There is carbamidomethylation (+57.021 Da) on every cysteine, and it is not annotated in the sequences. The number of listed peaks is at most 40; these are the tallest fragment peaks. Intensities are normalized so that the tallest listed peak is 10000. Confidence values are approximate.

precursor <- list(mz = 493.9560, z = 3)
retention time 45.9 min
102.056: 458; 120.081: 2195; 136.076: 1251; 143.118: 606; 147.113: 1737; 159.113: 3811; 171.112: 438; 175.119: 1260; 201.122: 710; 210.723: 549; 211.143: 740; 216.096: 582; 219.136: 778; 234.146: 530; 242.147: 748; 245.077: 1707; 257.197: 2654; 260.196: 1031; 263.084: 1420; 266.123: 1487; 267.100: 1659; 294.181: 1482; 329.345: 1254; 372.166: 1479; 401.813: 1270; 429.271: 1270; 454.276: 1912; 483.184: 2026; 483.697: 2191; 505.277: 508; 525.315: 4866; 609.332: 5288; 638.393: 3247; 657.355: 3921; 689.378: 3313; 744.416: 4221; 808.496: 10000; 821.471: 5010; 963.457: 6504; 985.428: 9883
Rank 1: SVDELKAVIAGHLK
Reliability: high
Theoretical neutral mass: 1478.8457 Da
Mass error: +0.3 ppm
Matched intensity: 31%
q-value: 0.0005
Protein: Uncharacterized protein (CHLRE_01g001100v5, A0A2K3E4N7)
Location: 288-301
Protein's organism: Chlamydomonas reinhardtii
Observed mass: 1478.846 Da
Order taken from the database: S1-K6, A7-V8, G11-H12
Fragment annotation: 147.113 -> y1; 260.196 -> y2; 454.276 -> y4; 525.315 -> y5; 638.393 -> y6; 808.496 -> y8; 505.277 -> b10-NH3++; 159.113 -> a2; 242.147 -> internal IAG; 266.123 -> internal AGH; 102.056 -> imm E

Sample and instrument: Taxonomy: Chlamydomonas reinhardtii. Sample details: material: cells, membrane-enriched pellet; treatment: UV-B; time: 16 h; medium: High Salt Medium. For digestion, trypsin was used. Instrument used: Q Exactive HF.